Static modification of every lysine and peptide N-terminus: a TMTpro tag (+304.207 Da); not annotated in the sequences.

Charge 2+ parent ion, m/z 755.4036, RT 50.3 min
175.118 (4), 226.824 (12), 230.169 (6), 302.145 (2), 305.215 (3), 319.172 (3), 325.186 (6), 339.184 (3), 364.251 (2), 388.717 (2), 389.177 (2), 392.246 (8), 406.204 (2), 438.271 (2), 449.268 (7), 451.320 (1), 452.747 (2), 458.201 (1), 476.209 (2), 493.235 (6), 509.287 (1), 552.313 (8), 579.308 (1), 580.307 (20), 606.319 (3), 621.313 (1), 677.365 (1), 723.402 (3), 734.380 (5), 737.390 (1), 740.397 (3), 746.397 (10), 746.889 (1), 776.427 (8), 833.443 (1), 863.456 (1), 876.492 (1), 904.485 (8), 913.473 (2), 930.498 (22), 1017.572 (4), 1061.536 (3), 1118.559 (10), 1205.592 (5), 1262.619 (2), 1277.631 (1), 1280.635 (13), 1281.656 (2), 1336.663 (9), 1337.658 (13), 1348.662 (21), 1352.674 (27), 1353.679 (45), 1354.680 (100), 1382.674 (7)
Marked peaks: 175.118 y1 | 319.172 y3 | 406.204 y4 | 493.235 y5 | 606.319 y6 | 734.380 y7 | 833.443 y8 | 930.498 y9 | 1061.536 y10 | 1118.559 y11 | 392.246 b1 | 449.268 b2 | 580.307 b3 | 677.365 b4 | 776.427 b5 | 904.485 b6 | 1017.572 b7 | 302.145 y3-NH3 | 389.177 y4-NH3 | 476.209 y5-NH3 | 913.473 y9-NH3 | 364.251 a1 | 552.313 a3 | 876.492 a6 | 746.397 prec-H2O²⁺ | 746.889 prec-NH3²⁺ | 325.186 int. PVQ | 438.271 int. PVQI | 305.215 intact tag
Candidate peptides:
- SGMPVQISSGSR | 0.99
Modifications: only the fixed ones | Formula: C56[13C]7H109N17[15N]2O21S | Calculated monoisotopic mass: 1508.7942 Da | Precursor error: -1.0 ppm | Explained intensity: 35% | Backbone bonds with an ion: 10 of 11 | Observed mass: 1508.793 Da

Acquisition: The peptides come from proteins digested with trypsin. MS instrument: Orbitrap Fusion Lumos.